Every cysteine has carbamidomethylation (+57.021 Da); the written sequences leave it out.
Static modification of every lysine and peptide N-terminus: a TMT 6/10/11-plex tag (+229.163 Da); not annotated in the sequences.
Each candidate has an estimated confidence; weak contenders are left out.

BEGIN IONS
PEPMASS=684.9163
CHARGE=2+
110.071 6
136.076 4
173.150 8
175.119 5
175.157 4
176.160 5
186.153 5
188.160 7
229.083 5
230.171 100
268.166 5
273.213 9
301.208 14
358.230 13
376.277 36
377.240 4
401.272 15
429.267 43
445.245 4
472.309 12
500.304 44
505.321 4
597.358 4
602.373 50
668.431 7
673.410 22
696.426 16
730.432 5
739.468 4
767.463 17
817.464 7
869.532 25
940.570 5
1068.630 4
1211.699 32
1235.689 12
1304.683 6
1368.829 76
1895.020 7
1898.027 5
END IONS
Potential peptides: {"AGAAPVAPEK": "99%"}
Chemical formula: C56[13C]8H107N13[15N]2O17; Precursor mass error: +0.1 ppm; Intensity explained: 80%; Bonds covered: 9 of 9; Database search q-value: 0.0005
Explained peaks:
ion	m/z
whole tag	230.171
int(APV)	268.166
a1	273.213
b1	301.208
b2	358.230
y1	376.277
a3	401.272
b3	429.267
a4	472.309
b4	500.304
y2	505.321
b5	597.358
y3	602.373
a6	668.431
y4	673.410
b6	696.426
a7	739.468
b7	767.463
y6	869.532
y7	940.570
y9	1068.630
prec	1368.829

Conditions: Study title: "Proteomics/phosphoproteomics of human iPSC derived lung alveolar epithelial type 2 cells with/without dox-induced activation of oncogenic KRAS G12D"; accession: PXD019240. Organism(s): Homo sapiens. Experimental condition: strain: iPSC line with NKX2-1 GFP and SFTPC tdTomato reporters; material: iPSC-derived alveolar epithelial type 2 cells; genotype: doxycycline-inducible KRAS G12D in AAVS1; extract: whole proteome; tmt mix: doxycycline vs vehicle. Cleavage enzyme: trypsin. Data were collected on Q Exactive HF-X. The peak lists were processed by MaxQuant, which moves fragments of known charge to their 1+ m/z.